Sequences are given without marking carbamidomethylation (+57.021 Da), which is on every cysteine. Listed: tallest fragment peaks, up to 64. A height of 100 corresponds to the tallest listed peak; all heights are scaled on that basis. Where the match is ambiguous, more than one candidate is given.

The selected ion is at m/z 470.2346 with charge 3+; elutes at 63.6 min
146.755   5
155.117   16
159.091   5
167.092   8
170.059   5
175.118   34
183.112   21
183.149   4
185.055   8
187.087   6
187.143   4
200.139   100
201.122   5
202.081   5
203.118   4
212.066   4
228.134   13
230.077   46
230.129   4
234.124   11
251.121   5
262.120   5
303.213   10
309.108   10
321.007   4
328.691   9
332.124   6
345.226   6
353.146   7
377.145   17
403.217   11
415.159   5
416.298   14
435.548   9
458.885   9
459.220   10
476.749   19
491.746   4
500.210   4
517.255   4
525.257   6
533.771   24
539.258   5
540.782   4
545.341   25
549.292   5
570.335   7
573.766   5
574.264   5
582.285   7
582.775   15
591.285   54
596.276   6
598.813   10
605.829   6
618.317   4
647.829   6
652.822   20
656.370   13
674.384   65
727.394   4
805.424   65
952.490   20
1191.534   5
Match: NIDNFMEELKR
P(correct): 0.99
Mods: none
Chemical formula: C60H97N17O20S
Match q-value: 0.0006
Observed mass: 1407.682 Da
Residues whose order the peaks leave open: none
Fragment annotation: {"175.118": "y1", "200.139": "a2", "202.081": "int. DN-CO", "228.134": "b2", "230.077": "int. DN", "234.124": "int. NF-CO", "262.120": "int. NF", "303.213": "y2", "328.691": "y5-H2O++", "377.145": "int. DNF", "403.217": "y6++", "416.298": "y3", "476.749": "y7++", "525.257": "y8-NH3++", "533.771": "y8++", "545.341": "y4", "582.285": "y9-H2O++", "582.775": "y9-NH3++", "591.285": "y9++", "647.829": "y10++", "656.370": "y5-H2O", "674.384": "y5", "805.424": "y6", "952.490": "y7"}

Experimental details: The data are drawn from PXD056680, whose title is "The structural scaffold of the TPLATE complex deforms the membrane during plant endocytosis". Species: Arabidopsis thaliana. The digesting enzyme was trypsin.